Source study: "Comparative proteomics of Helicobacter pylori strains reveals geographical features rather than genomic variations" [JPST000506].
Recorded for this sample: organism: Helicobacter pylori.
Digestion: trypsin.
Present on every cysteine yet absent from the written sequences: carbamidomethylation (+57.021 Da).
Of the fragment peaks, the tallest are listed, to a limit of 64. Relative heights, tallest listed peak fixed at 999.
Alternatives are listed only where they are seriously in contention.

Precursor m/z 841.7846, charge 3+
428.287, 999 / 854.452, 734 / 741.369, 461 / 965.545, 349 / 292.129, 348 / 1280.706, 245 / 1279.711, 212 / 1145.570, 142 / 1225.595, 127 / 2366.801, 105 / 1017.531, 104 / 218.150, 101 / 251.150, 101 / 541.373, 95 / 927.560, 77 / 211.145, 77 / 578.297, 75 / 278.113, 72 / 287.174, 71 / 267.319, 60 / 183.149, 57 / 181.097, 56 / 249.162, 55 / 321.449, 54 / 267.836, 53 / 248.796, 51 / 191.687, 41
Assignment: HLAQAGYIYQVGSGIYNFLPLAK
Chance of being right: 99%
Also possible: none close
Formula: C120H179N29O31 | Calculated monoisotopic mass: 2522.3322 Da | Mass error: -0.1 ppm | Intensity explained: 83% | Backbone bonds with an ion: 10 of 22 | Protein match: Proline--tRNA ligase (proS, P56124) | Residues: 25-47 | Species: Helicobacter pylori | Neutral mass: 2522.332 Da | Stretches of unproven order: H1-L2, A3-G6, Y9-Q10, G12-I15, Y16-F18, P20-L21, A22-K23
Interpreted peaks:
- int. LP-CO, 183.149
- int. LP, 211.145
- y2, 218.150
- b2, 251.150
- int. YN, 278.113
- int. YQ, 292.129
- y4, 428.287
- y5, 541.373
- b6, 578.297
- b7, 741.369
- b8, 854.452
- y8, 965.545
- b10, 1145.570
- y12, 1279.711
- y12 isotope, 1280.706